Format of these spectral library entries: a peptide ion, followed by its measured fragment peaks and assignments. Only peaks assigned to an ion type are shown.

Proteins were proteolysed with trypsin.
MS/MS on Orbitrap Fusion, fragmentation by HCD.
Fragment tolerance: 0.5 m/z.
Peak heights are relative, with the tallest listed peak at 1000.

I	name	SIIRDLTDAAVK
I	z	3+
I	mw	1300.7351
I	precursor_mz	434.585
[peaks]
m/z 129.11, intensità 154 y1-18 | m/z 130.07, intensità 158 y1-17 | m/z 147.08, intensità 261 y1 | m/z 173.09, intensità 1000 a2 | m/z 201.07, intensità 126 b2 | m/z 246.13, intensità 137 y2 | m/z 317.18, intensità 54 y3 | m/z 388.23, intensità 135 y4 |
m/z 470.23, intensità 51 b4 | m/z 503.19, intensità 82 y5 | m/z 542.32, intensità 46 y10-18^2+ | m/z 551.43, intensità 572 y10^2+ | m/z 585.24, intensità 91 b5 | m/z 604.26, intensità 60 y6 | m/z 680.29, intensità 53 b6-18 | m/z 698.34, intensità 60 b6
END
Match probability: 99%